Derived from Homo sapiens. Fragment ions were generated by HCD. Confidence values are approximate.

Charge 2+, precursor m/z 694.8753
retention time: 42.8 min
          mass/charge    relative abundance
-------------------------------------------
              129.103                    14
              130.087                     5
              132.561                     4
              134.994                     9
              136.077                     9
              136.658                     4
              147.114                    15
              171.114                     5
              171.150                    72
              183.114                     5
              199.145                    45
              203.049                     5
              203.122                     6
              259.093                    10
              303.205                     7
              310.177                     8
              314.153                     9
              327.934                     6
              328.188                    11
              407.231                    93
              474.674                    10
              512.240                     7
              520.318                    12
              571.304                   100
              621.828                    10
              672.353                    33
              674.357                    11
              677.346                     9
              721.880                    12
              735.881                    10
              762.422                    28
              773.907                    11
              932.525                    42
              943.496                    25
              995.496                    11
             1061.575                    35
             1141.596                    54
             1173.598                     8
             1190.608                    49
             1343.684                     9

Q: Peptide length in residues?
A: It has 12 residues.

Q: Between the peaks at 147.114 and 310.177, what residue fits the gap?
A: It works out to 163.063, which fits tyrosine (Y) (residue mass 163.063).

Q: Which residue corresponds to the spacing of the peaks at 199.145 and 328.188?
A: The peaks are 129.043 apart, matching glutamate (E) with residue mass 129.043.

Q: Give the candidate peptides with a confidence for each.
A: VVEEGLNQLPYK
Match probability: 99%
Alternatives: none

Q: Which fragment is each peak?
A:
y1-H2O	129.10
y1-NH3	130.09
immonium Y	136.08
y1	147.11
internal GL	171.11
a2	171.15
b2	199.15
internal EE	259.09
y2	310.18
b3	328.19
y3	407.23
y4	520.32
y6	762.42
y8	932.53
y9	1061.58
y10-NH3	1173.60
y10	1190.61

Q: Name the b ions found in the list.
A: b2 and b3.